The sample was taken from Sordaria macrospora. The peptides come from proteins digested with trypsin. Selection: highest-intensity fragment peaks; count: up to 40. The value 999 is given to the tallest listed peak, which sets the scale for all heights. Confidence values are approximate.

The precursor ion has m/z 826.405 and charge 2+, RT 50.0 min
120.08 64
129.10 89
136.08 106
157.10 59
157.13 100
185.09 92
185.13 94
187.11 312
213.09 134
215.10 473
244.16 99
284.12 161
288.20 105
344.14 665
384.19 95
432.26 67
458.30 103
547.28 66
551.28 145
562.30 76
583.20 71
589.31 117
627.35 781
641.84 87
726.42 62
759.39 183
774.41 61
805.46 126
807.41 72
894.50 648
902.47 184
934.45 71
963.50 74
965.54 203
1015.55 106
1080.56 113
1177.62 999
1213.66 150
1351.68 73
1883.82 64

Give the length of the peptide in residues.
It contains 16 residues.

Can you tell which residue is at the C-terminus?
The residue is lysine (K).

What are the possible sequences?
DVEMPDAPAVPASQPK 99%

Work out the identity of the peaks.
{"129.10": "y1-H2O", "185.09": "PD-CO internal", "187.11": "a2", "213.09": "PD internal", "215.10": "b2", "244.16": "y2", "284.12": "PDA internal", "344.14": "b3", "384.19": "PASQ internal", "551.28": "PDAPAV internal", "589.31": "y12++", "627.35": "y6", "726.42": "y7", "894.50": "y9", "965.54": "y10", "1080.56": "y11", "1177.62": "y12"}